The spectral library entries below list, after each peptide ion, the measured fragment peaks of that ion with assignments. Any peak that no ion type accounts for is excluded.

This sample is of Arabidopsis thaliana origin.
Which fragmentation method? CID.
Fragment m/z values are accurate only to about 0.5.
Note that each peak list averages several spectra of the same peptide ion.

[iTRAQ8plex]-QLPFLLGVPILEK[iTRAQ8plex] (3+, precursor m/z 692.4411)
451.3  0.253 [y1]
452.5  0.588 [y5 2+ or b5 2+]
508.7  0.119 [b6 2+]
530.5  0.335 [y7 2+]
562.4  0.052 [y2-H2O]
578.1  0.172 [b8-H2O 2+ or y8-H2O 2+]
580.3  0.139 [y2]
586.8  0.410 [b8 2+ or y8 2+]
748.6  0.091 [b11 2+]
903.6  1.000 [y5 or b5]
1016.7  0.159 [b6]
1017.7  0.052 [b6 13C]
1059.7  0.062 [y7]
1172.6  0.255 [y8 or b8]
Assignment confidence: 98%